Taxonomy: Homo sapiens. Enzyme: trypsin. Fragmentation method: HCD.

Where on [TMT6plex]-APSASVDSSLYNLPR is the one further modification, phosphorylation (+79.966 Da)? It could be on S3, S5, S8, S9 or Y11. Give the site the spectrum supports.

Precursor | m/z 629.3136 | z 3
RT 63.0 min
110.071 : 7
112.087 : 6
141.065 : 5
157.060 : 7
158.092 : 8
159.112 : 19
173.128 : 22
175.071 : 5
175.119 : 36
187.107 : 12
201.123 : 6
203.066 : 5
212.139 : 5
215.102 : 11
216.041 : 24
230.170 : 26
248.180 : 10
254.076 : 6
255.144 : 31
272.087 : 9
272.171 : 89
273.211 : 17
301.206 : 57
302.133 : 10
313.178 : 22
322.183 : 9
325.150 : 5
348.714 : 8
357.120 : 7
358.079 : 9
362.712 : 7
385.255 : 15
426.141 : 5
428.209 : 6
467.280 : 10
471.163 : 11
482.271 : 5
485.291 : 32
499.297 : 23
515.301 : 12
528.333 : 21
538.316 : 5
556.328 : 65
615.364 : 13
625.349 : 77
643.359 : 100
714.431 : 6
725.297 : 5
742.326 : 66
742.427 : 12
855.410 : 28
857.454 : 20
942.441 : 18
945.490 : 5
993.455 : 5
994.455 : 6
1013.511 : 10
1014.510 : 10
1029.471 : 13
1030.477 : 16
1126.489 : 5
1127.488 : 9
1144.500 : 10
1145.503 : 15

site: Y11 | peptide: [TMT6plex]-APSASVDSSLY[Phospho]NLPR. y6++ at 428.209, y5 at 742.326 and y6 at 855.410 can be explained by Y11 but not by S9. Ion(s) y5 at 742.326, y6 at 855.410 and y7 at 942.441: match for Y11, no match for S8. A fit to b5 at 643.359, y5 at 742.326 and y6 at 855.410 is obtained with Y11 and not with S5.

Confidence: 99%
Ions assigned: 643.359 = b5, 272.171 = y2, 625.349 = b5-H2O, 742.326 = y5, 556.328 = b4, 301.206 = b1, 175.119 = y1, 485.291 = b3, 255.144 = y2-NH3, 855.410 = y6, 230.170 = tag ion, 216.041 = imm. Y(ph), 499.297 = y4, 173.128 = int. SL-CO, 528.333 = a4, 857.454 = b7, 159.112 = int. SV-CO, 942.441 = y7, 273.211 = a1, 1030.477 = y8 M+1, 385.255 = y3, 1029.471 = y8, 615.364 = a5, 742.427 = b6, 187.107 = int. SV, 215.102 = int. VD, 471.163 = int. LY[Phospho]N, 302.133 = int. SVD, 1144.500 = y9, 467.280 = b3-H2O, 1014.510 = b9-H2O M+1, 1013.511 = b9-H2O, 358.079 = int. Y[Phospho]N, 158.092 = y1-NH3, 157.060 = int. SS-H2O, 357.120 = int. LY[Phospho], 714.431 = a6, 112.087 = imm. R-NH3, 428.209 = y6++, 201.123 = int. SL, 538.316 = b4-H2O, 203.066 = int. DS, 482.271 = y4-NH3, 1126.489 = y9-H2O, 175.071 = int. SS, 725.297 = y5-NH3